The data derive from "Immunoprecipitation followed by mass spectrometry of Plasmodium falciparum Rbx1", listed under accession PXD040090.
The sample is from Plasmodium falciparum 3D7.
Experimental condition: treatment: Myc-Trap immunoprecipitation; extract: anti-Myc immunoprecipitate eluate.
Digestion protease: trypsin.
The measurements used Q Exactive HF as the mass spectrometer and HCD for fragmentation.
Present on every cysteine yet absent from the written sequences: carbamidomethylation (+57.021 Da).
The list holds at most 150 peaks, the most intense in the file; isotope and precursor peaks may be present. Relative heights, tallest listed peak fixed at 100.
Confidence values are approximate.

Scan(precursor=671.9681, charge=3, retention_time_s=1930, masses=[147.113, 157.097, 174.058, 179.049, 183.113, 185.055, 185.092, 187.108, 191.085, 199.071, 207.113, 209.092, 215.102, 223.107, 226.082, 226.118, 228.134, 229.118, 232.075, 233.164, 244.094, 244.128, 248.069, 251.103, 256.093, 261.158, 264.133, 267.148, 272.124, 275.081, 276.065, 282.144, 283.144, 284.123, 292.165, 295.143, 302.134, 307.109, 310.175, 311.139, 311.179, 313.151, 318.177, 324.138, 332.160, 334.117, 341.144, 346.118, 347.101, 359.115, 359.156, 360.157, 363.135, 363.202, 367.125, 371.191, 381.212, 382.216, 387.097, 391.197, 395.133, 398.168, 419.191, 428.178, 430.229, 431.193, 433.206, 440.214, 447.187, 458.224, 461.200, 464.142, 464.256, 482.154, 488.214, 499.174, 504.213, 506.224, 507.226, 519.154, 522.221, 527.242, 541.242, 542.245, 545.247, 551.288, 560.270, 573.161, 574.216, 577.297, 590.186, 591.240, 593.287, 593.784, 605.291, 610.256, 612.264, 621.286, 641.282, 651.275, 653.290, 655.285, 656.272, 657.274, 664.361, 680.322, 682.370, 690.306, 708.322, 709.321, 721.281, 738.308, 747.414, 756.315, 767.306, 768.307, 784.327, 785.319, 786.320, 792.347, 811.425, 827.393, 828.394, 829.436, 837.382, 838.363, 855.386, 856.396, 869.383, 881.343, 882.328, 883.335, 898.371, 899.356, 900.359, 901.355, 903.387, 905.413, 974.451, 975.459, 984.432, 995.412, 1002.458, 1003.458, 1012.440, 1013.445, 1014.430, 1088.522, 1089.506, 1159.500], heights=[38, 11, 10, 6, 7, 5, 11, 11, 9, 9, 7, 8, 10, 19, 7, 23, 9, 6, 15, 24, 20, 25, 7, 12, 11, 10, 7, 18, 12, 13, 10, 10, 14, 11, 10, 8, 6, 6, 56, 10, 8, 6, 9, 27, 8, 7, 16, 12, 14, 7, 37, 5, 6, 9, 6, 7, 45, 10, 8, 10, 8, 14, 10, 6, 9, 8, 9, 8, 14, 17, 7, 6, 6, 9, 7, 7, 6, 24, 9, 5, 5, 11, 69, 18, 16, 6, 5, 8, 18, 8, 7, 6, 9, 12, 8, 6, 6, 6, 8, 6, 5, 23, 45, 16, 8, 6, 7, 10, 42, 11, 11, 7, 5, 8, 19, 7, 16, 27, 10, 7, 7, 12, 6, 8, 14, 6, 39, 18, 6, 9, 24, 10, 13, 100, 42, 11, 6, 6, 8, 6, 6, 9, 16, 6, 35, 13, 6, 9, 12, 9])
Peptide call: DKDVSYFFLNEN(+0.98)CAYK, likely; DKDVSYFFLN(+0.98)ENCAYK, long shot
Too few site-determining ions to place the modification firmly.
Protein: Serine/threonine protein kinase VPS15, putative (PF3D7_0823000, Q8IB64) | Precursor neutral mass: 2012.882 Da
Fragment matches, assuming the first: 147.113 -> y1, 310.175 -> y2, 381.212 -> y3, 541.242 -> y4, 656.272 -> y5, 785.319 -> y6, 899.356 -> y7, 1012.440 -> y8, 1159.500 -> y9, 244.128 -> b2, 359.156 -> b3, 458.224 -> b4, 708.322 -> b6, 855.386 -> b7, 1002.458 -> b8, 292.165 -> y2-H2O, 363.202 -> y3-H2O, 767.306 -> y6-H2O, 881.343 -> y7-H2O, 882.328 -> y7-NH3, 995.412 -> y8-NH3, 226.118 -> b2-H2O, 341.144 -> b3-H2O, 440.214 -> b4-H2O, 527.242 -> b5-H2O, 690.306 -> b6-H2O, 837.382 -> b7-H2O, 838.363 -> b7-NH3, 419.191 -> b7-H2O(2+), 430.229 -> a4, 680.322 -> a6, 827.393 -> a7, 187.108 -> int. VS, 215.102 -> int. DV, 223.107 -> int. SY-CO, 226.082 -> int. NE-H2O, 228.134 -> int. LN, 232.075 -> int. CA, 233.164 -> int. FL-CO, 244.094 -> int. NE, 248.069 -> int. N(+0.98)C-CO, 251.103 -> int. SY, 261.158 -> int. FL, 267.148 -> int. FF-CO, 276.065 -> int. N(+0.98)C, 283.144 -> int. YF-CO, 284.123 -> int. DVS-H2O, 295.143 -> int. FF, 302.134 -> int. DVS, 311.139 -> int. YF, 347.101 -> int. N(+0.98)CA, 398.168 -> int. SYF, 519.154 -> int. NEN(+0.98)C, 311.179 -> y2 iso1, 360.157 -> b3 iso1, 382.216 -> y3 iso1, 542.245 -> y4 iso1, 657.274 -> y5 iso1, 709.321 -> b6 iso1, 768.307 -> y6-H2O iso1, 786.320 -> y6 iso1, 828.394 -> a7 iso1, 856.396 -> b7 iso1, 883.335 -> y7-NH3 iso1, 900.359 -> y7 iso1, 901.355 -> y7 iso2, 1003.458 -> b8 iso1, 1013.445 -> y8 iso1